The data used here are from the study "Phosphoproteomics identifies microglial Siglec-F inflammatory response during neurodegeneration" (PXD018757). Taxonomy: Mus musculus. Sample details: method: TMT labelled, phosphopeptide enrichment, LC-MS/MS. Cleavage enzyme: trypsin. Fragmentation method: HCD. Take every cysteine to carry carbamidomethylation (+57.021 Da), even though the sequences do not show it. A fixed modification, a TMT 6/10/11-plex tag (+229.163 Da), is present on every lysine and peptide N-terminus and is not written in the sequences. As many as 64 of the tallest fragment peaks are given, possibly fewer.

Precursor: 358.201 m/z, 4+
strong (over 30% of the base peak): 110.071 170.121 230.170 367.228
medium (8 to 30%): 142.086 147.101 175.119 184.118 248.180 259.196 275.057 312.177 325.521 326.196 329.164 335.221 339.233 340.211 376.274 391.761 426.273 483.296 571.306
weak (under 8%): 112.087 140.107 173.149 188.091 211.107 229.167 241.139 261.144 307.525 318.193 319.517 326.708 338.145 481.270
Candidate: HNS(+79.97)LHRK
ID confidence: high, 99%
Theoretical neutral mass: 1428.7757 Da | Bonds covered: 5 of 6 | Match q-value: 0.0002 | Protein's organism: Mus musculus | Residues whose order the peaks leave open: H5-R6
Annotation: 230.170 intact tag, 110.071 immonium H, 367.228 b1, 335.221 y3++, 184.118 b1++, 426.273 y5-H3PO4++, 483.296 y6-H3PO4++, 376.274 y1, 391.761 y4++, 339.233 a1, 481.270 b2, 112.087 immonium R-NH3, 241.139 b2++, 326.708 y3-NH3++